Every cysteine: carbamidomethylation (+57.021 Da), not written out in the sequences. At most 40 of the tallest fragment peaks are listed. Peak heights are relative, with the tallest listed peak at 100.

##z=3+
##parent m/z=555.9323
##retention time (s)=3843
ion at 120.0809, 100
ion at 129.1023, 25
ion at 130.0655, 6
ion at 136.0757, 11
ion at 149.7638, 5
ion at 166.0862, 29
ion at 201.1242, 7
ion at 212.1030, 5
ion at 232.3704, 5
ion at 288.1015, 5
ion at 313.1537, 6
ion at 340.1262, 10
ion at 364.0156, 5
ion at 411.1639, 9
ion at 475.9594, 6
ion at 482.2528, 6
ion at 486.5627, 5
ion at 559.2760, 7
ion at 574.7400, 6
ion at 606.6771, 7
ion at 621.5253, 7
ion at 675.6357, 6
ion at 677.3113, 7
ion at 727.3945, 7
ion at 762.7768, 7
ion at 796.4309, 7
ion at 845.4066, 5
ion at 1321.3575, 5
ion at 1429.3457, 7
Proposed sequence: DSHALATKHSSMSFF
Confidence: high, 90%
Alternative assignments: none found
Modifications: none
Theoretical neutral mass: 1664.7617 Da
Matched intensity: 52%
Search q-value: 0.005
Protein: Uncharacterized protein LOC113508942 isoform X1 (LOC113508942, A0A7E5X5Q3)
Species: Trichoplusia ni
Stretches of unproven order: D1-H3, L5-S13
Matched peaks: y1 = 166.0862 | y2 = 313.1537 | b3 = 340.1262 | b4 = 411.1639 | b13(2+) = 677.3113 | b11-H2O(2+) = 559.2760 | imm F = 120.0809

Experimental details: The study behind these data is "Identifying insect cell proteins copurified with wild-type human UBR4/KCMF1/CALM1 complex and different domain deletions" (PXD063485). The sample material stems from Trichoplusia ni. Human UBR4/KCMF1/CALM1 E4 ubiquitin ligase complexes (wild type and deletions of the KCMF1 ZZ-DZB domain, the UBR4 BS2 domain or the UBR4 UBL domain) were purified from insect cells. LC-MS identified insect proteins that copurify with the complexes, looking for proteins lost on domain deletion. Digests with three proteases were used to map the native N-termini of the copurified proteins. Each run is a combined search result covering several complex variants. Experimental condition: strain: High Five cells; material: purified recombinant human UBR4/KCMF1/CALM1 complex with copurified insect proteins; extract: HisTrap affinity and size-exclusion purification. Enzyme used for proteolysis: Asp-N. MS instrument: Orbitrap Exploris 480 | fragmentation: HCD.